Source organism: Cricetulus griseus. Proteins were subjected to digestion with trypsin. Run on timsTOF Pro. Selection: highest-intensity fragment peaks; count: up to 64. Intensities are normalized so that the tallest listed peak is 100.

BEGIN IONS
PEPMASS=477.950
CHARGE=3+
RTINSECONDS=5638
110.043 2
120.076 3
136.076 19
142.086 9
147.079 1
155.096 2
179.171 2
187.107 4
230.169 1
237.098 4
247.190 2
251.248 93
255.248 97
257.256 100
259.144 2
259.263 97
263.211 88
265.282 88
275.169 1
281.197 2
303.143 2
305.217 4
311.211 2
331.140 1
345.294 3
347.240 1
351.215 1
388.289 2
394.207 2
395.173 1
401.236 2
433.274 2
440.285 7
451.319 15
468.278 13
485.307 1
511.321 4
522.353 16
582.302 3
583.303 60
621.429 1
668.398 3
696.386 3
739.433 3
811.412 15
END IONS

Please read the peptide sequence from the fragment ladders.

For the precursor at m/z 477.950 in charge state 3+, the neutral mass is 1430.828 Da.

Starting from water plus a proton (19.018), the y series reads from the C-terminus:
y1 451.319: +432.301 = K(+304.21)
y2 522.353: +71.034 = A
y3 621.429: +99.076 = V
From the final y ion to the whole peptide (MH+): 810.41 = residues left unassigned

Start at 1.007 (a proton) and follow the b series from the N-terminus:
b1 468.278: +467.271 = Y with the terminal +304.21
b2 583.303: +115.025 = D
b3 696.386: +113.083 = L/I
b4 811.412: +115.026 = D
Last b ion to MH+ minus water: 602.41 = residues left unassigned

The peptide in the match is [+304.2071]-YDIDVAK[+304.2071], at 1430.827 Da by calculation. The ladders do not distinguish L from I.

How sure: 0.99
Identified fragments: 583.303 is b2 | 136.076 is Imm-Y | 522.353 is y2 | 451.319 is y1 | 811.412 is b4 | 468.278 is b1 | 440.285 is a1 | 696.386 is b3 | 668.398 is a3 | 311.211 is y3++ | 621.429 is y3